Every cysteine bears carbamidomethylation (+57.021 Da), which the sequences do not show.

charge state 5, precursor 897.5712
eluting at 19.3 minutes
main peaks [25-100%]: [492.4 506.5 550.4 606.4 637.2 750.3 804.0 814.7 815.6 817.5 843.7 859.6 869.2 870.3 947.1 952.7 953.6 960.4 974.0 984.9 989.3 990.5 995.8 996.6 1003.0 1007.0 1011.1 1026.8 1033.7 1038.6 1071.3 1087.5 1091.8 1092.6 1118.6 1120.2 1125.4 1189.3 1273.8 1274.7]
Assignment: RCECGPGGHVTCQEGAACGPHEECRLEDGVQACHATGCGR picked at isotope +1
Confidence in the match: 85%
Other candidates: nothing close
Mods: only the fixed ones
Molecular formula: C172H272N64O64S7
Intensity explained: 41%
Cleavages seen: 10 of 39
Protein match: IgGFc-binding protein (FCGBP, Q9Y6R7)
Measured neutral mass: 4482.820 Da (M+1 peak)
Peak identities: y5 (550.4), y9 (989.3), y12 (1273.8), y26 3+ (952.7), y27 3+ (995.8), y29 3+ (1091.8), y30 3+ (1125.4), b7 (817.5), b9 2+ (506.5), b15 2+ (843.7), b4 or b11 2+ (606.4), y28 3+ or y18 2+ (1038.6), y9 isotope (990.5), y12 isotope (1274.7)

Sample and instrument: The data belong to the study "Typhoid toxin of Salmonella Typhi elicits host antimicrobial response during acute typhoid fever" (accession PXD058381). Derived from Homo sapiens. Conditions of this sample: material: blood plasma, immunodepleted of 14 abundant proteins. The peptides result from digestion with trypsin. Fragmentation was carried out by CID, with LTQ Orbitrap Elite as the instrument. Fragment m/z values are accurate only to about 0.5.